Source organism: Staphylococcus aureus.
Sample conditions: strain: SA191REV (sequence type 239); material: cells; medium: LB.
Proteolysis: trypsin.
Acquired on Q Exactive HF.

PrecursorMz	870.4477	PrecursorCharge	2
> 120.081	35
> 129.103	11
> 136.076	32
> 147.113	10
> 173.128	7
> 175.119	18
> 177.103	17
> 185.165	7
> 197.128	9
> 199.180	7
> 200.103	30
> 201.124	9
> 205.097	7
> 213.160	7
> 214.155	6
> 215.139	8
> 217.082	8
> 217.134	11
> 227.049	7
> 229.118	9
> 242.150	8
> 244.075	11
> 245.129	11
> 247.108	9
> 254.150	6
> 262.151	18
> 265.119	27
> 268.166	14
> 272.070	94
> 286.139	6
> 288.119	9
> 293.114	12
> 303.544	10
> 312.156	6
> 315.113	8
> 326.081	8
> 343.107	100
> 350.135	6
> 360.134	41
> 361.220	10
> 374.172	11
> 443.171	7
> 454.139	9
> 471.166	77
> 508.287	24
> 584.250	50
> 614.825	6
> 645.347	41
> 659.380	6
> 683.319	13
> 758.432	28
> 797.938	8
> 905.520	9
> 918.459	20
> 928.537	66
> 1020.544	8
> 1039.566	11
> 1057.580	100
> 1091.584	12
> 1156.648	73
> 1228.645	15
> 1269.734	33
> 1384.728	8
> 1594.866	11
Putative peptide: C(+57.02)Q(-17.03)AQLVEGLIHFVSR
Estimated confidence: 0.75
Runners-up: something unlisted (0.25)
Measured neutral mass: 1738.881 Da
Peak labels: 120.081 is imm. F, 175.119 is y1, 185.165 is int(LV-CO), 200.103 is int(AQ), 201.124 is int(VE-CO), 213.160 is int(LV), 214.155 is int(QL-CO), 229.118 is int(VE), 242.150 is int(QL), 244.075 is a2, 262.151 is y2, 272.070 is b2, 286.139 is int(VEG), 315.113 is a3, 326.081 is b3-NH3, 343.107 is b3, 361.220 is y3, 443.171 is a4, 454.139 is b4-NH3, 471.166 is b4, 508.287 is y4, 584.250 is b5, 645.347 is y5, 683.319 is b6, 758.432 is y6, 928.537 is y8, 1039.566 is y9-H2O, 1057.580 is y9, 1156.648 is y10, 1269.734 is y11